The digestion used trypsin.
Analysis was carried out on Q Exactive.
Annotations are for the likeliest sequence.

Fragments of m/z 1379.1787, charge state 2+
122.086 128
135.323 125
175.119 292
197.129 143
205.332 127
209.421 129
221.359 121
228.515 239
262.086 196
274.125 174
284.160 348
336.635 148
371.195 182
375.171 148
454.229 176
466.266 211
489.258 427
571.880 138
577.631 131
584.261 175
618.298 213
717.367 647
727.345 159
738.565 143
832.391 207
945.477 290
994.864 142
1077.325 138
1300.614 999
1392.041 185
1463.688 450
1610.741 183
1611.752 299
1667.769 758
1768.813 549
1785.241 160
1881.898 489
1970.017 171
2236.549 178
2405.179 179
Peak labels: 175.119: y1, 489.258: y3, 618.298: y4, 717.367: y5, 832.391: y6, 945.477: y7, 1300.614: y10, 1463.688: y11, 1610.741: y12, 1667.769: y13, 1768.813: y14, 1881.898: y15, 284.160: b3-H2O, 371.195: b4-H2O, 262.086: int TC[+57.0215], 375.171: int LTC[+57.0215], 1611.752: y12 iso1
Possible sequences:
* STLSLTC[+57.0215]LITGFYPEEIDVEWQR, confident, 99%
PTMs: carbamidomethylation on C7 | Theoretical neutral mass: 2756.3367 Da | Error: +2.2 ppm | Measured neutral mass: 2756.343 Da